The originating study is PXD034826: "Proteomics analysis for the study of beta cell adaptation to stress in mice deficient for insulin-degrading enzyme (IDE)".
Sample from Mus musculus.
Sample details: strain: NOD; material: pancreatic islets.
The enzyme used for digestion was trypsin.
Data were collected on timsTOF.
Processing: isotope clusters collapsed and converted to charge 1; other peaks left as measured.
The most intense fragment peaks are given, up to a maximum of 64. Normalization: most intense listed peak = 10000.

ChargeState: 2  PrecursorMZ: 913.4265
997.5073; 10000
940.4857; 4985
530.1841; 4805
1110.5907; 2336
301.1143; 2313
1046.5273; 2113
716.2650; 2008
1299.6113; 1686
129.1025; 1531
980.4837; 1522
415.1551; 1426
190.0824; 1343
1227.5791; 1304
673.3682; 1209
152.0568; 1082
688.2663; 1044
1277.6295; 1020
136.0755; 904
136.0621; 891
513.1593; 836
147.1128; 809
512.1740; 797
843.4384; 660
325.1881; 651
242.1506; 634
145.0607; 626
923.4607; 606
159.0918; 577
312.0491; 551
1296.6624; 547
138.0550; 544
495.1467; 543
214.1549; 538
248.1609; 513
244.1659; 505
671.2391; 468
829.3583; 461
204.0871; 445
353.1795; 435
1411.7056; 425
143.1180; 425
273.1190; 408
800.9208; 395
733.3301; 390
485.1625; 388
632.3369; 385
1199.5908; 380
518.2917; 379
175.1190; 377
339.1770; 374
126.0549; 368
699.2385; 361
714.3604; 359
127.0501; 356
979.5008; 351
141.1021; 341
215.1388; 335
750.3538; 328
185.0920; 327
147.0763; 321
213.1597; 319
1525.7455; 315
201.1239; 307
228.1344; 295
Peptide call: [+57.0215]-DQNDWIGPPNNNGVTK (prob. 0.55); else D[+57.0215]QNDWIGPPNNNGVTK (prob. 0.15)
Peak assignments for the leading candidate:
129.10: y(1)-H2O
145.06: a(1)
147.11: y(1)
159.09: W immonium
201.12: int VT
248.16: y(2)
273.12: a(2)
301.11: b(2)
415.16: b(3)
512.17: b(4)-H2O
513.16: b(4)-NH3
518.29: y(5)
530.18: b(4)
632.34: y(6)
688.27: a(5)
699.24: b(5)-NH3
716.27: b(5)
843.44: y(8)
923.46: y(9)-NH3
940.49: y(9)
979.50: y(10)-H2O
980.48: y(10)-NH3
997.51: y(10)
1110.59: y(11)
1296.66: y(12)
1411.71: y(13)
1525.75: y(14)